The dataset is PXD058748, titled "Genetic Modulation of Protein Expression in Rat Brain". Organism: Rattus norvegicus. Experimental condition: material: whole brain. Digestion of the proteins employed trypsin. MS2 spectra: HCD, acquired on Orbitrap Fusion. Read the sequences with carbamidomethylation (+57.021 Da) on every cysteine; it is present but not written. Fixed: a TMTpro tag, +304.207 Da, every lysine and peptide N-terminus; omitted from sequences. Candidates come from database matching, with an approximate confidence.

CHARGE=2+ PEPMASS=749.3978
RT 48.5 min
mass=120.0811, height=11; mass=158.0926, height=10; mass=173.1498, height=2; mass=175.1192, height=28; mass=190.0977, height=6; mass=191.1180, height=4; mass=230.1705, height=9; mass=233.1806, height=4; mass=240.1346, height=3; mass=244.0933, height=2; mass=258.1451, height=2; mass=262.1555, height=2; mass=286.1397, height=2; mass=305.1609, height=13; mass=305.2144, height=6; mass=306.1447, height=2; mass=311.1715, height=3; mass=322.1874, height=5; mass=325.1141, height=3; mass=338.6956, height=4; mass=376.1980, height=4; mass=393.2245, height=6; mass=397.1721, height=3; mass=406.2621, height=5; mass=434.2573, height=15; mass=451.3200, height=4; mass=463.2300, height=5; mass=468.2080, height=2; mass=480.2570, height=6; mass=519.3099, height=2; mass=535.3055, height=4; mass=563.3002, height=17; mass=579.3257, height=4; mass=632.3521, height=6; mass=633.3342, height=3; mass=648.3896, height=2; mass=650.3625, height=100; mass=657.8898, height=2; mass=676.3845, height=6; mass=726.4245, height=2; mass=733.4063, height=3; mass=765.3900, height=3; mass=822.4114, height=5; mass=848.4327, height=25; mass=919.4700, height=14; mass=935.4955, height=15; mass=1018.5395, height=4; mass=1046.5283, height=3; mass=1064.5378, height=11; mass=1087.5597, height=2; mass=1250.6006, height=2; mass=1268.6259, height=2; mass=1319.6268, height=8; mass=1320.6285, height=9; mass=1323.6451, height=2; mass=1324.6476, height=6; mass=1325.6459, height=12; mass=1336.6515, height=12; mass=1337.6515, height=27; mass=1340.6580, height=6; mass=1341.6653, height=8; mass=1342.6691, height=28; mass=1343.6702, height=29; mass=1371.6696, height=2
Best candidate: EELGDAVSAFR (confident)
PTMs: only the fixed ones | Formula: C59[13C]7H105N15[15N]2O22 | Precursor error: +1.0 ppm | Intensity explained: 63% | Stretches of unproven order: none
Identified fragments:
175.1192: y1
322.1874: y2
393.2245: y3
480.2570: y4
579.3257: y5
650.3625: y6
765.3900: y7
822.4114: y8
935.4955: y9
1064.5378: y10
434.2573: b1
563.3002: b2
676.3845: b3
733.4063: b4
848.4327: b5
919.4700: b6
1018.5395: b7
158.0926: y1-NH3
305.1609: y2-NH3
376.1980: y3-NH3
463.2300: y4-NH3
632.3521: y6-H2O
633.3342: y6-NH3
1046.5283: y10-H2O
1087.5597: b8-H2O
406.2621: a1
535.3055: a2
648.3896: a3
240.1346: int AVS-H2O
244.0933: int GDA
258.1451: int AVS
286.1397: int LGD
306.1447: int SAF
120.0811: F immonium
305.2144: whole tag